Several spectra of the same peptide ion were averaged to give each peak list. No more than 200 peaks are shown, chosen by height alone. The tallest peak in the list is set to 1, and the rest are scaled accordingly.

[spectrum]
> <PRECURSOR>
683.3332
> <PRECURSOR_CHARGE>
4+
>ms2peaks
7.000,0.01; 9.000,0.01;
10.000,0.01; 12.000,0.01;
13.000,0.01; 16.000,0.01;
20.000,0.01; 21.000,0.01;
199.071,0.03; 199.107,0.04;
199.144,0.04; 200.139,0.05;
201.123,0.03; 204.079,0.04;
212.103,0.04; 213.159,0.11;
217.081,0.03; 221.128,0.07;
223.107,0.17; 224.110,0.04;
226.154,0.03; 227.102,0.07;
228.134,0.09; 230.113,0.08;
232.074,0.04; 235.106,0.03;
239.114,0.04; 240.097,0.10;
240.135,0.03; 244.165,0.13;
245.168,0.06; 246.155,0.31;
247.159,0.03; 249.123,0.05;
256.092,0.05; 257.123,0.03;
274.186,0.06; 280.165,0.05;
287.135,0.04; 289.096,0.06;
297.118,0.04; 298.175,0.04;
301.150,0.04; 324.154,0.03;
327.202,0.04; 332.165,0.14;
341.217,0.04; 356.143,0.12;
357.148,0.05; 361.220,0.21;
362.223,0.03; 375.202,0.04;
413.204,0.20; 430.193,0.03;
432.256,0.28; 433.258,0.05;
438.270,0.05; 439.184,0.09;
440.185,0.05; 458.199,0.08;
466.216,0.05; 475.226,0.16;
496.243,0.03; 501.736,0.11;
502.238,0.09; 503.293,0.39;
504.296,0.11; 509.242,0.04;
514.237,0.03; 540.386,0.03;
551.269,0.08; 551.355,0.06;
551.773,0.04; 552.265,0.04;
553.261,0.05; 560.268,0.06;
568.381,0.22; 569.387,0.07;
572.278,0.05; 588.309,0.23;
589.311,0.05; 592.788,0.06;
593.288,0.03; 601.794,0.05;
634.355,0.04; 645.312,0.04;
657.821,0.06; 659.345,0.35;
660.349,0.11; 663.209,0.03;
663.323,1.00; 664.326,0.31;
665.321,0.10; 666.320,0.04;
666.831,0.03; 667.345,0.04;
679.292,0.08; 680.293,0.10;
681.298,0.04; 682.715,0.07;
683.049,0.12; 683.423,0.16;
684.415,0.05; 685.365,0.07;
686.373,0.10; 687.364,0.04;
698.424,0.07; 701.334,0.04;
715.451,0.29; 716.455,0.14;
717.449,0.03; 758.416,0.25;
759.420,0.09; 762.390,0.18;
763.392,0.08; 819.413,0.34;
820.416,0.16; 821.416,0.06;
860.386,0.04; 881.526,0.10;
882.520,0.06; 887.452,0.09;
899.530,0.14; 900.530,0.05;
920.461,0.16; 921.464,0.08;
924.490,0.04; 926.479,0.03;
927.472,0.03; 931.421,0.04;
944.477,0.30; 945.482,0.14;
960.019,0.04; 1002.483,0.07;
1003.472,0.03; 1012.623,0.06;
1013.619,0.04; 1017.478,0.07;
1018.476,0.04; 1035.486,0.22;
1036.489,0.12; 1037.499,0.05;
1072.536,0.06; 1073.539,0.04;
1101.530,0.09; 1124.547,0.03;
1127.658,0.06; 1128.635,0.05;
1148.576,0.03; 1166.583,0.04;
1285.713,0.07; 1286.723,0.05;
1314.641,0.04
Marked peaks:
y2 +AR 246.155
y4 +ND 475.226
y5 +L 588.309
y6 +A 659.345
y7 +V 758.416
y8 +E 887.452
y9 +G 944.477
y10 +Q 1072.536
y12^2 +EQ 665.321
b2 +C[Carbamidomethyl]Q 289.096
b7 860.386
b8 +A 931.421
b8^2 466.216
b9^2 +A 501.736
b10 +V 1101.530
b10^2 551.269
b11^2 +T 601.794
b13^2 +QA 701.334
y4-NH3 458.199
b11-H2O^2 592.788
a10 1073.539
int TQA 301.150
int TQAE 430.193
y2 13C 247.159
b9^2 13C 502.238
b10^2 13C 551.773
y5 13C 589.311
b11-H2O^2 13C 593.288
y6 13C 660.349
y7 13C 759.420
y9 13C 945.482
Best candidate: C[Carbamidomethyl]QNSKLEAAVTQAEQQGEVALNDAR - firm
Monoisotopic mass: 2729.3039 Da
Intensity explained: 25%
Bond coverage: 15 of 24

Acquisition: The sample originates from Escherichia coli. The experiment used HCD for fragmentation.